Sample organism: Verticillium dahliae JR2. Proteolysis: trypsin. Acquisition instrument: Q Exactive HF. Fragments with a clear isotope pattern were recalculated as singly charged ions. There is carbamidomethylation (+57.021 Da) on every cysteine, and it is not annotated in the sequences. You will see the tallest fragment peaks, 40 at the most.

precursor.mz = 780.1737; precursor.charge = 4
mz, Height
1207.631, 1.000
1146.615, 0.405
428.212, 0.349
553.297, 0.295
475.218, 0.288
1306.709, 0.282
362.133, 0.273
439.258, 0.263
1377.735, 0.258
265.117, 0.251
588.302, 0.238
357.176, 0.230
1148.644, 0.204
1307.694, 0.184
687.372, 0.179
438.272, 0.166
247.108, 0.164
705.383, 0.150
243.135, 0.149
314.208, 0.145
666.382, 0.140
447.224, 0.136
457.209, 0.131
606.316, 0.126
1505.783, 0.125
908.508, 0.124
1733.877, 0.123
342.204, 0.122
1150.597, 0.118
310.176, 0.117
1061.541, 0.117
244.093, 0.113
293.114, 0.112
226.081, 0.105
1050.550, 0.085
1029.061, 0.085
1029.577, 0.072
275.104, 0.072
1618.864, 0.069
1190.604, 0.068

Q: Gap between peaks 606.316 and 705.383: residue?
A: The observed gap, 99.067, agrees with the residue mass of valine (V), 99.068.

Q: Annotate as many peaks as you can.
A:
- 310.176: y2
- 438.272: y3
- 553.297: y4
- 666.382: y5
- 908.508: y7
- 1150.597: y9
- 1207.631: y10
- 1306.709: y11
- 1377.735: y12
- 1505.783: y13
- 1618.864: y14
- 1733.877: y15
- 1029.061: y18^2
- 293.114: b2
- 606.316: b5
- 705.383: b6
- 1061.541: b9
- 1190.604: y10-NH3
- 275.104: b2-H2O
- 362.133: b3-H2O
- 475.218: b4-H2O
- 588.302: b5-H2O
- 687.372: b6-H2O
- 265.117: a2
- 226.081: int(EN-H2O)
- 243.135: int(LE)
- 244.093: int(EN)
- 314.208: int(SLL)
- 342.204: int(VLE)
- 357.176: int(LEN)
- 428.212: int(DIQA)

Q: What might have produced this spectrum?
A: EYSLLVLENPLLDIQAVGNQELLDKYK
Match probability: 0.99
Other possibilities: none close

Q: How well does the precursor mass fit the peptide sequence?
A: That is an error of +0.4 ppm, since the calculated m/z is 780.1734.

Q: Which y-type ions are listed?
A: y2, y3, y4, y5, y7, y9, y10, y11, y12, y13, y14, y15 and y18.

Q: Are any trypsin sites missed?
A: 1 altogether: after K25.